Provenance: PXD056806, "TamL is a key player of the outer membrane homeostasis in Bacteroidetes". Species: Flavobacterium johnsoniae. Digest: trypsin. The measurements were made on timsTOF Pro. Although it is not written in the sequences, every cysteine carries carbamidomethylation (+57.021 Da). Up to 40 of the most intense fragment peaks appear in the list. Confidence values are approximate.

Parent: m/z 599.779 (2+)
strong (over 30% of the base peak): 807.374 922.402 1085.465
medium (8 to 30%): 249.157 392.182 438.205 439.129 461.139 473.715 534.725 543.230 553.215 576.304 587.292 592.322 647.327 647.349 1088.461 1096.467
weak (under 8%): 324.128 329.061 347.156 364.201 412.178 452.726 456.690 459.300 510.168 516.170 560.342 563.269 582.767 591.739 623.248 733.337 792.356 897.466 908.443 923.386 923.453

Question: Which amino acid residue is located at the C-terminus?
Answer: R, that is, arginine.

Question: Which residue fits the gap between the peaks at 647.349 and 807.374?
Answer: The peaks are 160.025 apart, matching cysteine (C) with carbamidomethylation with residue mass 160.031.

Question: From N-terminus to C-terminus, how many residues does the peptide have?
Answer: The peptide has 10 residues.

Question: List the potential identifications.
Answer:
1. IYDCANVSTR [99%]

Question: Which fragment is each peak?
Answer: 249.157: a2; 392.182: b3; 439.129: internal-YDC; 534.725: y9-17^2; 543.230: y9^2; 576.304: y5; 623.248: b5; 647.349: y6; 807.374: y7; 922.402: y8; 923.386: b8; 1085.465: y9